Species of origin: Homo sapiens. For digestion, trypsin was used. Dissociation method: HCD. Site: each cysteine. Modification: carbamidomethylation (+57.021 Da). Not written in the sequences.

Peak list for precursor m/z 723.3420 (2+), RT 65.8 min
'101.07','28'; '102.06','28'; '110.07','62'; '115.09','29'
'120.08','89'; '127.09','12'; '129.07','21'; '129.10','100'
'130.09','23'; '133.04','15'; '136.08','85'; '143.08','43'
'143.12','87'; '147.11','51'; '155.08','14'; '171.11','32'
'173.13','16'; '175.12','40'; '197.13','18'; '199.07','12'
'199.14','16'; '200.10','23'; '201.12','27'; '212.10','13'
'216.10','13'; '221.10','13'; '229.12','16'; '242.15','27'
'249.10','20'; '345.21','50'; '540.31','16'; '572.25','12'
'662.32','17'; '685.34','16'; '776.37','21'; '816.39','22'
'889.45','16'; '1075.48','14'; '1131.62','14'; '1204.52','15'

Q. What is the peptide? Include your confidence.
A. (+43.01)-VVECVMLCHGAK - almost certain

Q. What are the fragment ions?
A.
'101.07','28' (unknown); '102.06','28' (imm(E)); '110.07','62' (imm(H)); '115.09','29' (a(1))
'120.08','89' (unknown); '127.09','12' (unknown); '129.07','21' (unknown); '129.10','100' (y(1)-H2O)
'130.09','23' (y(1)-NH3); '133.04','15' (imm(C(cam))); '136.08','85' (unknown); '143.08','43' (b(1))
'143.12','87' (unknown); '147.11','51' (y(1)); '155.08','14' (unknown); '171.11','32' (unknown)
'173.13','16' (unknown); '175.12','40' (unknown); '197.13','18' (unknown); '199.07','12' (unknown)
'199.14','16' (unknown); '200.10','23' (unknown); '201.12','27' (y(2)-NH3); '212.10','13' (unknown)
'216.10','13' (unknown); '221.10','13' (unknown); '229.12','16' (unknown); '242.15','27' (b(2))
'249.10','20' (unknown); '345.21','50' (unknown); '540.31','16' (unknown); '572.25','12' (y(5))
'662.32','17' (unknown); '685.34','16' (y(6)); '776.37','21' (unknown); '816.39','22' (unknown)
'889.45','16' (unknown); '1075.48','14' (y(9)); '1131.62','14' (unknown); '1204.52','15' (y(10))

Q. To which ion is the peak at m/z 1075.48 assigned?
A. m/z 1075.48, ion y(9), the last 9 residues (CVMLCHGAK), charge 1+.

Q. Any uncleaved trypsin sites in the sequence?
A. Zero.